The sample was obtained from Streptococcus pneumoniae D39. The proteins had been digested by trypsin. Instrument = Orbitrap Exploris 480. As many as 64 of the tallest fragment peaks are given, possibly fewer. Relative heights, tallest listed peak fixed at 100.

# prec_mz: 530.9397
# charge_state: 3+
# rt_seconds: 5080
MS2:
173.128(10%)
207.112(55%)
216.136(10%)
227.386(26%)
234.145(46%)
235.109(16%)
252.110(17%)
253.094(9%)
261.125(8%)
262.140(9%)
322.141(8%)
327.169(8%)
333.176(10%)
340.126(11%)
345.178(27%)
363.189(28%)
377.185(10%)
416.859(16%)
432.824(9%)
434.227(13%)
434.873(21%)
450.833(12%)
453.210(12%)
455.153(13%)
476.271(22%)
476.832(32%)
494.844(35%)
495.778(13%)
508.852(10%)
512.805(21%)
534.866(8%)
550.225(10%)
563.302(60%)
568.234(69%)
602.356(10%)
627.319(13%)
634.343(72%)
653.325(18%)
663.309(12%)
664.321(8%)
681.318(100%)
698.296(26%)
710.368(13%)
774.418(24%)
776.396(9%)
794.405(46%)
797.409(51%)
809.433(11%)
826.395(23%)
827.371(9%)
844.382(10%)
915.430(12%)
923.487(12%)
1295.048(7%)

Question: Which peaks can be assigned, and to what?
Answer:
234.145 y_2 +SK
363.189 y_3 +E
476.271 y_4 +I
563.302 y_5 +S
634.343 y_6 +A
797.409 y_7 +Y
453.210 b_4
568.234 b_5 +D
681.318 b_6 +L
794.405 b_7 +L
216.136 y_2-H2O
345.178 y_3-H2O
550.225 b_5-H2O
663.309 b_6-H2O
776.396 b_7-H2O
653.325 a_6
207.112 int. YA-CO
235.109 int. YA
253.094 int. DH
322.141 int. YAS
340.126 int. DHS
455.153 int. DHSD

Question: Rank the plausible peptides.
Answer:
1) IDHSDLLYASIESK | 99%

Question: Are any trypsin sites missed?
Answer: It has none.

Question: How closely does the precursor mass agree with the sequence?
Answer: The mass error is +2.2 ppm, as the calculated m/z is 530.9385.